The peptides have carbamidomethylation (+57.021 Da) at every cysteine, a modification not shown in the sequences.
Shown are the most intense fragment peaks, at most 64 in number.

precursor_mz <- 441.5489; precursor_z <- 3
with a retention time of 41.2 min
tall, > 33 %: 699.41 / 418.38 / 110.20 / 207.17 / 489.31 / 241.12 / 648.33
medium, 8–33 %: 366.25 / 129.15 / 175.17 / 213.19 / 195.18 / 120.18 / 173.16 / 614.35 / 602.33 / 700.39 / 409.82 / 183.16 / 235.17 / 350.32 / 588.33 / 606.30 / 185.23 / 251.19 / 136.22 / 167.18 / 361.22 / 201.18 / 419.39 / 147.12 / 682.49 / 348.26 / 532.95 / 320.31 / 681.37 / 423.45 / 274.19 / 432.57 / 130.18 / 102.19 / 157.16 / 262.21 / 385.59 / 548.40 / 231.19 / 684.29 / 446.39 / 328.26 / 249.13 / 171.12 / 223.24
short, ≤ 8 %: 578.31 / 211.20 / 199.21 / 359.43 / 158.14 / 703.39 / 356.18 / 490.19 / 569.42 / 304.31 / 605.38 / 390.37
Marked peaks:
175.17	y1
304.31	y2
361.22	y3
489.31	y5
602.33	y6
699.41	y7
350.32	y7^2
532.95	y10^2
157.16	y1-H2O
241.12	b2-H2O
356.18	b3-H2O
606.30	b5-H2O
703.39	b6-H2O
231.19	a2
110.20	immonium H
490.19	y5 isotope
700.39	y7 isotope
ID: EEDLHPLAGGER
Posterior probability: 99%
Modified residues: none
Error: -1.0 ppm
Share of listed intensity explained: 36%
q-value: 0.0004
Measured neutral mass: 1321.625 Da

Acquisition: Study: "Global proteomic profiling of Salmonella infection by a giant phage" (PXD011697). Sample origin: Salmonella phage SPN3US. Experimental condition: material: cells; medium: M9CA medium with glucose. The protein sample was treated with trypsin for digestion. Measurements were performed with Orbitrap Fusion Lumos as the instrument. MS2 resolution: low (0.5 m/z tolerance).